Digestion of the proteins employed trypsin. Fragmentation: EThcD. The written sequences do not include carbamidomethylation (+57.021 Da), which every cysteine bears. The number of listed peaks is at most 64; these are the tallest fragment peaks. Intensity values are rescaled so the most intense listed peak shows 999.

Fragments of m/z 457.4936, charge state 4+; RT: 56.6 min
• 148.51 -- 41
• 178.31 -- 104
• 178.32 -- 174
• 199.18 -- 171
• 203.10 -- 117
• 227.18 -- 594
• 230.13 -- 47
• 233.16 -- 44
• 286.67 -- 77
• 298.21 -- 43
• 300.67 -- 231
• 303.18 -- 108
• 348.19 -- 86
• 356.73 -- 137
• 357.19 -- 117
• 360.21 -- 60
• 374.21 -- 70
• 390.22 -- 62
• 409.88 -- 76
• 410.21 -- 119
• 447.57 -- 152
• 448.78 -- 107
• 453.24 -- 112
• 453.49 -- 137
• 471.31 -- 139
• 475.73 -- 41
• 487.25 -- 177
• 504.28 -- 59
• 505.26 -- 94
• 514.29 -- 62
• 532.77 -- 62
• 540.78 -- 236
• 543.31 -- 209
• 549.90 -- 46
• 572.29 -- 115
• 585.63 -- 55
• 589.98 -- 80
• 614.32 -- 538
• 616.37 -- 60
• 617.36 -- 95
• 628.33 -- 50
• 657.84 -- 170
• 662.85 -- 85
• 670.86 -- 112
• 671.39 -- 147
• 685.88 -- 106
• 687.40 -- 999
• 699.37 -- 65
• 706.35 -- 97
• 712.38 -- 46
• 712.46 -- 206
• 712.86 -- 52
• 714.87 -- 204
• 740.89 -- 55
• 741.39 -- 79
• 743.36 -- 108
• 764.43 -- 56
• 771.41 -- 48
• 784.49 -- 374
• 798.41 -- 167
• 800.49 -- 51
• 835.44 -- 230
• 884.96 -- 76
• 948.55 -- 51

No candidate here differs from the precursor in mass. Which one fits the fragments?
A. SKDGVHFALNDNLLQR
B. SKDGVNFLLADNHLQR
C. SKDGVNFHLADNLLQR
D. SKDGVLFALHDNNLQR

D
Tally of matched b, y, c and z ions: 16 for A, 15 for B, 16 for C and 30 for D.

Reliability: 99%
Interpreted peaks: y2 303.18 | y8^2 505.26 | y9^2 540.78 | y10^2 614.32 | y10^3 409.88 | y11^2 670.86 | y11^3 447.57 | z4 514.29 | z5 628.33 | z6 743.36 | z9^2 532.77 | z11^2 662.85 | z12^2 712.38 | z13^2 740.89 | z14^2 798.41 | b5 487.25 | b6^2 300.67 | b7^2 374.21 | b13^2 706.35 | c2 233.16 | c3 348.19 | c5 504.28 | c6 617.36 | c7 764.43 | c9 948.55 | c10^2 543.31 | c12^2 657.84 | c13^2 714.87 | c14^2 771.41 | c15^2 835.44 | precursor-NH3^4 453.24 | precursor-NH3^4 13C 453.49 | z13^2 13C 741.39